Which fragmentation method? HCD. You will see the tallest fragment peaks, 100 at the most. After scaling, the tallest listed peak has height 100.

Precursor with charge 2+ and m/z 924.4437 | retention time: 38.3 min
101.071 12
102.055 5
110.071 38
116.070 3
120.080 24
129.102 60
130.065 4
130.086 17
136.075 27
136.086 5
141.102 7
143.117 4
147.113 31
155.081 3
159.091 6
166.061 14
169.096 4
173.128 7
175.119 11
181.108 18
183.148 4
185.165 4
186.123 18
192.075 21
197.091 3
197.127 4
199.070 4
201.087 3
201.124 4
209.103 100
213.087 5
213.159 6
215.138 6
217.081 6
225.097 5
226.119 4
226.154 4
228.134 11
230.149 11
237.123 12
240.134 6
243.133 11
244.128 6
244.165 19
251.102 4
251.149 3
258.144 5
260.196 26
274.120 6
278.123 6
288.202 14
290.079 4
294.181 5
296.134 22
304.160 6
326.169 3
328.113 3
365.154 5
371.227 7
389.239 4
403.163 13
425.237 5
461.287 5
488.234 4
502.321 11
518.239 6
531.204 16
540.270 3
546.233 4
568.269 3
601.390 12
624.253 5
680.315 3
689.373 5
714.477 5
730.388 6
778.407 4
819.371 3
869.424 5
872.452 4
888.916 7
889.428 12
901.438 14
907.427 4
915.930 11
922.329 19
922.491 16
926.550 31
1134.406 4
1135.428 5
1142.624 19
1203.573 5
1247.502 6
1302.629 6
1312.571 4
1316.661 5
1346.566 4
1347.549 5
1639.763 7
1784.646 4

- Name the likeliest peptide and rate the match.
  - AHSSYC(+57.02)TDPDLVLELK, confident, 99%

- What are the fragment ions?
  102.055: imm. E
110.071: imm. H
129.102: y1-H2O
130.086: y1-NH3
136.075: imm. Y
147.113: y1
181.108: a2
185.165: int LV-CO
199.070: int TD-H2O
209.103: b2
213.087: int DP
213.159: int LV
215.138: int LE-CO
217.081: int TD
225.097: int HS
243.133: int LE
251.102: int SY
260.196: y2
278.123: b3-H2O
296.134: b3
326.169: int PDL
328.113: int DPD
365.154: b4-H2O
371.227: y3-H2O
389.239: y3
425.237: int PDLV
502.321: y4
546.233: b5
601.390: y5
624.253: b11++
714.477: y6
888.916: y15++
915.930: parent-NH3++
922.329: b8
926.550: y8
1134.406: b10
1142.624: y10
1247.502: b11
1346.566: b12
1639.763: y14